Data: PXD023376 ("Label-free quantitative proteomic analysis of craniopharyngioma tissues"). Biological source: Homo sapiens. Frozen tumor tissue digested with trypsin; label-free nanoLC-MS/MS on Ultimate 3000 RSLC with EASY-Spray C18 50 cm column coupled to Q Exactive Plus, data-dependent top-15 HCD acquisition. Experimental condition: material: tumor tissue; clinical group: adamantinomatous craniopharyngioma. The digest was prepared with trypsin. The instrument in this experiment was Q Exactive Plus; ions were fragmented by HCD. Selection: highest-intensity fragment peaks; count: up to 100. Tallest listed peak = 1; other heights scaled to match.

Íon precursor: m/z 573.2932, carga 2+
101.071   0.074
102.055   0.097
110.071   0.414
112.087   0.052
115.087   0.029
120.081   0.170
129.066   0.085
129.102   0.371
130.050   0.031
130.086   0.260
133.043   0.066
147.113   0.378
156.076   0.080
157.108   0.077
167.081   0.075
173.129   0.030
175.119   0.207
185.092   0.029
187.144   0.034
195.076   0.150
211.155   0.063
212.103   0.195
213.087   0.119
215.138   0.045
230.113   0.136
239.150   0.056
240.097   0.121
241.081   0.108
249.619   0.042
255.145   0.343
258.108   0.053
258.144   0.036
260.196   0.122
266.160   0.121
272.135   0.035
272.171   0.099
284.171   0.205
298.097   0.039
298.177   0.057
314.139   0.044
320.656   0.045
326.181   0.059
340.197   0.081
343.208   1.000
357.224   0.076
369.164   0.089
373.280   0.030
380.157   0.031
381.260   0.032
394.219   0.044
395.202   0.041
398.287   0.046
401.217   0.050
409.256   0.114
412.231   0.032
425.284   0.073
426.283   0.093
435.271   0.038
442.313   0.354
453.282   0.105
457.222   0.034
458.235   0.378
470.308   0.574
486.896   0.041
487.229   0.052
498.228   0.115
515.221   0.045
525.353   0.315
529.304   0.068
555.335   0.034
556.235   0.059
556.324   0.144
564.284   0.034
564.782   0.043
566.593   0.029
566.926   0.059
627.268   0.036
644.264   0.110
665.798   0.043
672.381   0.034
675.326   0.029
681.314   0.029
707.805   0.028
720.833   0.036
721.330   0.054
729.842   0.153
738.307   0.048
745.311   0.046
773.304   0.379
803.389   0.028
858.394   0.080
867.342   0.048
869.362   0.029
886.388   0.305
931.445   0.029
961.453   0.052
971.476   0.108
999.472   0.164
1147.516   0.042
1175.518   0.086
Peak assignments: 147.113 -> y1+ +K, 260.196 -> y2+ +L, 373.280 -> y3+ +L, 272.135 -> b2+ +RD, 515.221 -> b4+ +NE, 644.264 -> b5+ +E, 773.304 -> b6+ +E, 886.388 -> b7+ +L, 999.472 -> b8+ +L, 129.102 -> y1-H2O+, 130.086 -> y1-NH3+, 869.362 -> b7-NH3+, 487.229 -> a4+, 745.311 -> a6+, 858.394 -> a7+, 971.476 -> a8+, 564.284 -> parent-H2O++, 564.782 -> parent-NH3++, 102.055 -> E immonium, 112.087 -> R-NH3 immonium
Proposed peptides:
1) RDNEEELLK (99%)
Calculated monoisotopic mass: 1144.5724 Da; Mass error: -0.5 ppm; Backbone bonds with an ion: 6 of 8; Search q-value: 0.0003; Protein: Isoform 3 of Dystonin (DST, Q03001-3); Residues: 1281-1289